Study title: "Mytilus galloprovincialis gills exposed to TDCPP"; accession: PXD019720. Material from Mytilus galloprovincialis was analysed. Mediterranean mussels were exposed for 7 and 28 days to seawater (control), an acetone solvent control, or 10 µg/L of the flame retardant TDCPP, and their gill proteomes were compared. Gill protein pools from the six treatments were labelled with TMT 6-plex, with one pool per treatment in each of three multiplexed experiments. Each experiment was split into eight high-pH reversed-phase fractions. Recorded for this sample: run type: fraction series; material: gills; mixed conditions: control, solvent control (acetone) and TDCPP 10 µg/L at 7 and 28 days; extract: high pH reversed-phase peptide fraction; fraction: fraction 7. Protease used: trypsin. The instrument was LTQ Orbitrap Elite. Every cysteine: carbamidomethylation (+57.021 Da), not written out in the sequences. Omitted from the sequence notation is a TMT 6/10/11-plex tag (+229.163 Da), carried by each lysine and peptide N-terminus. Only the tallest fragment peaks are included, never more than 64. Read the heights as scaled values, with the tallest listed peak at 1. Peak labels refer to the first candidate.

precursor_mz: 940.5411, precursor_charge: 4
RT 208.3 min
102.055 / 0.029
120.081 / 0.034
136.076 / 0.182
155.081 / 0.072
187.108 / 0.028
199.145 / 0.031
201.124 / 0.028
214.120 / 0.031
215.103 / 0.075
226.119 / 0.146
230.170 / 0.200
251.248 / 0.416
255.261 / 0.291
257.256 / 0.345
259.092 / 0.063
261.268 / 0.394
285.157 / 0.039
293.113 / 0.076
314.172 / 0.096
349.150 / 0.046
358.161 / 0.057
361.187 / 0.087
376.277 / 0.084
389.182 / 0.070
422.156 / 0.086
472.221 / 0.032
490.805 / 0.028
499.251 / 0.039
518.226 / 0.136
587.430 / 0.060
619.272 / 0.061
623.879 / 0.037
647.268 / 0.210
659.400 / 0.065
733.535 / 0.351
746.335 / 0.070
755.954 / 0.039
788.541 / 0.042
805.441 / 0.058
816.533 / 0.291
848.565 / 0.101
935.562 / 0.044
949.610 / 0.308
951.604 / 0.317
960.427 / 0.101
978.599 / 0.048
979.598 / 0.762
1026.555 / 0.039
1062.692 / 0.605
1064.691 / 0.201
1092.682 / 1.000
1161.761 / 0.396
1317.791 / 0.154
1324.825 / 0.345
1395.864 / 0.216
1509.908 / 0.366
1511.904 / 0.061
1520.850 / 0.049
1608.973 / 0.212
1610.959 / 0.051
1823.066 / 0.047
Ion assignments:
- y1 +K, 376.277
- y2 +K, 733.535
- y3 +D, 848.565
- y4 +T, 949.610
- y5 +L, 1062.692
- y6 +V, 1161.761
- y7 +Y, 1324.825
- y8 +A, 1395.864
- y9 +N, 1509.908
- y10 +V, 1608.973
- y12 +DV, 1823.066
- b1 +K, 587.430
- b4 +TGA, 816.533
- b5 +Y, 979.598
- b6 +L, 1092.682
- b8 2+ +PG, 623.879
- b9 +A, 1317.791
- b9 2+, 659.400
- b15 2+, 1026.555
- a4, 788.541
- a5, 951.604
- a6, 1064.691
- PG internal, 155.081
- VD-CO internal, 187.108
- VV internal, 199.145
- VN internal, 214.120
- VD internal, 215.103
- PGA internal, 226.119
- EE internal, 259.092
- VNA internal, 285.157
- YE internal, 293.113
- VVD internal, 314.172
- NAY internal, 349.150
- EEV internal, 358.161
- PGAY internal, 389.182
- YEE internal, 422.156
- PGAYE internal, 518.226
- PGAYEE internal, 647.268
- E immonium, 102.055
- Y immonium, 136.076
- tag ion, 230.170
Proposed sequence: KTGAYLPGAYEEVVDVVNAYVLTDKK - 0.99
Modifications: only the fixed ones
Elemental formula: C162[13C]16H284N34[15N]4O49
Theoretical neutral mass: 3758.1318 Da
Intensity explained: 77%
Backbone bonds with an ion: 18 of 25
Precursor neutral mass: 3758.135 Da
Residues the ladder does not order: T2-A4, P7-G8, Y10-V14